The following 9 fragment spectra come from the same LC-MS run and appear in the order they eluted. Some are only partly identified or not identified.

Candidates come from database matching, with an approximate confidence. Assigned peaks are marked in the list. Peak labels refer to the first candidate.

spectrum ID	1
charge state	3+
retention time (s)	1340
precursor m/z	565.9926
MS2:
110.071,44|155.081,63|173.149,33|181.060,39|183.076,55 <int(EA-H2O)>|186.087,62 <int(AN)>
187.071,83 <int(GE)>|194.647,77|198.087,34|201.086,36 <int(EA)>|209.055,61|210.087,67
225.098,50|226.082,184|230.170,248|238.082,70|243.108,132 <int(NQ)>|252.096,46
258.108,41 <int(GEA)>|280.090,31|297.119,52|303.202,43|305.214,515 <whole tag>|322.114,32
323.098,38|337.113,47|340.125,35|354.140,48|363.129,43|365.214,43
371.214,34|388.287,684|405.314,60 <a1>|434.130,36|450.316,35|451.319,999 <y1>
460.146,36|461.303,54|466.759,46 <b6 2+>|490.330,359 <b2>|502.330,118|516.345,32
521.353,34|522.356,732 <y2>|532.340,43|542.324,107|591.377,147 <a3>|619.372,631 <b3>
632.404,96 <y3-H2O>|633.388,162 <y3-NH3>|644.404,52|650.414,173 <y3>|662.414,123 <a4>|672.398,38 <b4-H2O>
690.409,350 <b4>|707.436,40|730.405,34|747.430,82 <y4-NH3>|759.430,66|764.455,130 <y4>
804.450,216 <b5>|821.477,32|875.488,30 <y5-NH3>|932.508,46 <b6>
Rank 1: K[TMTpro]GEANQNQAK[TMTpro]
Estimated probability: 98%

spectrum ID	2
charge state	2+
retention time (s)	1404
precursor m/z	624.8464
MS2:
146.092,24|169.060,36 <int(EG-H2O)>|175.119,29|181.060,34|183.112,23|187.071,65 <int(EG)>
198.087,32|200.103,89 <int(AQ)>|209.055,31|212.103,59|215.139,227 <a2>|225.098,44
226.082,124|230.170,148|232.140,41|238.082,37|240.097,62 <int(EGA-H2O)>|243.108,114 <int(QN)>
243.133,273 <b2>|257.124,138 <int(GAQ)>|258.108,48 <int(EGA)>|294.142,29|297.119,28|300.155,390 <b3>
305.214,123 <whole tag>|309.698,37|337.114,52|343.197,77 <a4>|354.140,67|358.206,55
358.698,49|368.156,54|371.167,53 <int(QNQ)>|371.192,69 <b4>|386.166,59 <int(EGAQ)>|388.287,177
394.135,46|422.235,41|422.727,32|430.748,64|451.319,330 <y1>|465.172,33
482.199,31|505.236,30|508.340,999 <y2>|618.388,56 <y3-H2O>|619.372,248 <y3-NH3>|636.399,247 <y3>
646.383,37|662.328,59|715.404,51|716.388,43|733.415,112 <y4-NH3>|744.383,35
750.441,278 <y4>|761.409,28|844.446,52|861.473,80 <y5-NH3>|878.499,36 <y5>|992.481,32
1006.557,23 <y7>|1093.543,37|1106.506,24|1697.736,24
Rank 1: IEGAQNQGK[TMTpro]
Estimated probability: 99%

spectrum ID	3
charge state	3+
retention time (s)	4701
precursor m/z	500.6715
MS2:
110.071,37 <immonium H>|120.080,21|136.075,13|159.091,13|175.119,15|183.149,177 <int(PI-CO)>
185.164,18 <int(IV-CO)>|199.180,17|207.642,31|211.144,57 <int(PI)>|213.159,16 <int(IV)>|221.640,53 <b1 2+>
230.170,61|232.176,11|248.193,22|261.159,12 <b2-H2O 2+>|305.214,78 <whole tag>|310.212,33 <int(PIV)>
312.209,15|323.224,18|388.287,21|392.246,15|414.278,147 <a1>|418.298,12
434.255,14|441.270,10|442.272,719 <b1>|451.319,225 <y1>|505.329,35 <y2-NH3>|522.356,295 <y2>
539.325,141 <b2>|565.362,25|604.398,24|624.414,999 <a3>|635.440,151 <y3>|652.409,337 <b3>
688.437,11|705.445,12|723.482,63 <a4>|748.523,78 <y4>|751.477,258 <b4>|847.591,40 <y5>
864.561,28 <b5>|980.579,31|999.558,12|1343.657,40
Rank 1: [TMTpro]-HPIVLLAK[TMTpro] with an M+1 precursor
Estimated probability: 99%

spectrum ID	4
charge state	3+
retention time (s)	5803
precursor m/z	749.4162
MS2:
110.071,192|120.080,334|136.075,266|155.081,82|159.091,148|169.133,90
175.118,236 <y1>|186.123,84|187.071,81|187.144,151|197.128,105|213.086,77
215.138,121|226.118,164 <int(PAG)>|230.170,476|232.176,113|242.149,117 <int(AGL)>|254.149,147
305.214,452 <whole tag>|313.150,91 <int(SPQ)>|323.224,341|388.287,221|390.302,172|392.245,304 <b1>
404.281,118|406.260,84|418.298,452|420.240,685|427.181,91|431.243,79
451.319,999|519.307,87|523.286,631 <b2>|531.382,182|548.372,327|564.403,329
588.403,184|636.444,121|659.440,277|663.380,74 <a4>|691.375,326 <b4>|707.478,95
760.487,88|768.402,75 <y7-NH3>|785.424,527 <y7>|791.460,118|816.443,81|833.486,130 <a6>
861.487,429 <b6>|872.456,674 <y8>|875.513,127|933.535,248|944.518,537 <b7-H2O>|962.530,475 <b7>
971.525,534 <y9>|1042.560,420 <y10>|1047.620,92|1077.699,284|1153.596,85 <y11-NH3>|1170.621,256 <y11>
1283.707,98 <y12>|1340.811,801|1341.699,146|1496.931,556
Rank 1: [TMTpro]-SMPAGLTLQAVSPQSLQGR with an M+1 precursor
Estimated probability: 99%

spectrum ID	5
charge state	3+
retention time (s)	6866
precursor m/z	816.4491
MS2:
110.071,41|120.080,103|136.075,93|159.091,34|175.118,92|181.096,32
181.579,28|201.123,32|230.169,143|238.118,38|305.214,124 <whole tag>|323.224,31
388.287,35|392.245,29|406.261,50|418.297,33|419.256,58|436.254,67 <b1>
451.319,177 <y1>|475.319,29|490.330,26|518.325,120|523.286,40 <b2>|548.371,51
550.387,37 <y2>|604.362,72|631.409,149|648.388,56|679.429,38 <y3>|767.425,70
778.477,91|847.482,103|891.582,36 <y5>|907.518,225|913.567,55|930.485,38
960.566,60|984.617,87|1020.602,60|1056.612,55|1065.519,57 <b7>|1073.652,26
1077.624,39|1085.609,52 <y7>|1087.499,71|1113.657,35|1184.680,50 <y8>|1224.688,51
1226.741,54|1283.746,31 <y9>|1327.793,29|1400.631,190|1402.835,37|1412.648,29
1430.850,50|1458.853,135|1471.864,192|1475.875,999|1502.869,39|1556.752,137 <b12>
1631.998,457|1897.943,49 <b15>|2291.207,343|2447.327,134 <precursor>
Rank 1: [TMTpro]-MSINAEDVVVGDLVEVK[TMTpro] with a sodium ion in place of a proton (+21.982 Da); the site is not settled
Estimated probability: 40%

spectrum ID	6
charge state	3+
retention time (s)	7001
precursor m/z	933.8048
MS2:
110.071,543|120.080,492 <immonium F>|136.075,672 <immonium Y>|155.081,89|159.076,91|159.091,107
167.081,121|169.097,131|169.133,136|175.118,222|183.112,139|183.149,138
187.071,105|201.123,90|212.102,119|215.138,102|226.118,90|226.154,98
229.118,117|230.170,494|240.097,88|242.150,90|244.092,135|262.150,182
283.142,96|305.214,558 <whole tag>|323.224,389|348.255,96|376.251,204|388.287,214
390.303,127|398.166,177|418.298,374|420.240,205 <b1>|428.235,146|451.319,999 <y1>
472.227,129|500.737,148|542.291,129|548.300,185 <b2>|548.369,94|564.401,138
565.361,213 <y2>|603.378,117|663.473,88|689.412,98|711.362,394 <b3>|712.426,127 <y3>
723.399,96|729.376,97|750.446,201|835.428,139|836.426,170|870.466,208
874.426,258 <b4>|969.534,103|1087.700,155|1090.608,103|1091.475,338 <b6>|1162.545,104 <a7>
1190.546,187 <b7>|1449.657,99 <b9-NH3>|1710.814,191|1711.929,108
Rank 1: [TMTpro]-DQYYC[Carbamidomethyl]GVLYFTGSDIFNK[TMTpro] with an M+1 precursor
Estimated probability: 99%

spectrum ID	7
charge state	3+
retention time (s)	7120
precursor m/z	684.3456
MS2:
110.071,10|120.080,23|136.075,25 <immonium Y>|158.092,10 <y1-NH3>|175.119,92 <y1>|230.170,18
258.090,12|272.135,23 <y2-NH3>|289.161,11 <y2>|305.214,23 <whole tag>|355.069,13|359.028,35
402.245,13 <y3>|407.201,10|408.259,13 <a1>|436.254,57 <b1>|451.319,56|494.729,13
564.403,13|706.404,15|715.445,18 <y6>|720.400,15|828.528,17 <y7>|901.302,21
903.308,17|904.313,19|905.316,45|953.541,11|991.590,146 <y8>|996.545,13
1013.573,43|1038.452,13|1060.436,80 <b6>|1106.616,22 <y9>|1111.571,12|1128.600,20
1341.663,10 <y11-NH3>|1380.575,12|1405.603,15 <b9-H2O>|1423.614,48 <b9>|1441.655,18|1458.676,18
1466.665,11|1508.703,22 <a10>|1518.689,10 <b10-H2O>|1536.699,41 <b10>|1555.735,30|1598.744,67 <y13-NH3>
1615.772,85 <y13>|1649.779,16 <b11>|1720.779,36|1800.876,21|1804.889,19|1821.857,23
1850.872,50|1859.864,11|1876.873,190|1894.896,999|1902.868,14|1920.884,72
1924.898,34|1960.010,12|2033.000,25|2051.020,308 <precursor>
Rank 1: [TMTpro]-MPC[Carbamidomethyl]TEDYLSLILNR and a sodium ion in place of a proton (+21.982 Da), position not fixed by the fragments
Estimated probability: 90%

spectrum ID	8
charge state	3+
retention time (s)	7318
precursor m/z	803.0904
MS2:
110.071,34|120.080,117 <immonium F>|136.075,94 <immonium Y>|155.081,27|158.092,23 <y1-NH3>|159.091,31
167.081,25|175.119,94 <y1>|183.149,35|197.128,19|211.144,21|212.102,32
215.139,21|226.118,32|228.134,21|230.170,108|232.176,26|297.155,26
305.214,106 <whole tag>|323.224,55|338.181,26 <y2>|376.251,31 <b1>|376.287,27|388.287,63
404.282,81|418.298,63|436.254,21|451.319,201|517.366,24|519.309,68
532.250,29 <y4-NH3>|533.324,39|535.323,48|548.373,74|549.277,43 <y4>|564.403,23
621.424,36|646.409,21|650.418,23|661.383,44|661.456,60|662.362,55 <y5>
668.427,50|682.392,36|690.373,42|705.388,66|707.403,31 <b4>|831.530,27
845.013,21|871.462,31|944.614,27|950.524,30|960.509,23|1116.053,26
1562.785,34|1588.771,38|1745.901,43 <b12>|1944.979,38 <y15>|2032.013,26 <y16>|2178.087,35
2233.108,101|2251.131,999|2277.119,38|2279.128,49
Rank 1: [TMTpro]-ASPFLLQYIQEEIPNYR and a sodium ion in place of a proton (+21.982 Da), position not fixed by the fragments
Estimated probability: 40%

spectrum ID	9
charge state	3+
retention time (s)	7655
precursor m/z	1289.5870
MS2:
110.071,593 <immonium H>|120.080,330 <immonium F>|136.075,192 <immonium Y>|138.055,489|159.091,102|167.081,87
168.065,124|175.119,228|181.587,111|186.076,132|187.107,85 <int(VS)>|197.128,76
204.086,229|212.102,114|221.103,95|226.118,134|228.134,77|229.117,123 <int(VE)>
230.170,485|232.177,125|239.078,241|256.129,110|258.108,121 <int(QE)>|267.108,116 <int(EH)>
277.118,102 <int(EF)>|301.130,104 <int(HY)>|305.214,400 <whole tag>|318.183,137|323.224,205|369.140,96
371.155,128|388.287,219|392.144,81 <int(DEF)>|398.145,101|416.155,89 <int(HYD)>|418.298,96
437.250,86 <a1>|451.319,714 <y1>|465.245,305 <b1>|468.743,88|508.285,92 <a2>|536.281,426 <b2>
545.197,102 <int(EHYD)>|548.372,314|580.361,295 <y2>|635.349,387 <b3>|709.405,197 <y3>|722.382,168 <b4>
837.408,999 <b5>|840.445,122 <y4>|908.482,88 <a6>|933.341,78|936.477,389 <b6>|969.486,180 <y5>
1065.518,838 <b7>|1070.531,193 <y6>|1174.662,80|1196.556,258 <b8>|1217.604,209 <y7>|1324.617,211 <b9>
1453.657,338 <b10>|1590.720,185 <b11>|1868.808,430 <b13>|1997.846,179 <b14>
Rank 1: [TMTpro]-C[Carbamidomethyl]AVSDVEMQEHYDEFFEEVFTEMEEK[TMTpro] with an M+1 precursor
Estimated probability: 99%

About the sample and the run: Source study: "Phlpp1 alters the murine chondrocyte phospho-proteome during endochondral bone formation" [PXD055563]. Sample: Mus musculus. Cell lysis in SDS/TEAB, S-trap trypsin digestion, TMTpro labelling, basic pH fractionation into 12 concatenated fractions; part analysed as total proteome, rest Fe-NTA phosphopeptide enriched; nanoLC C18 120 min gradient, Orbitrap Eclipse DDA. Conditions of this sample: material: chondrocytes; extract: total protein (unenriched); fraction: 12. The proteins had been digested by trypsin.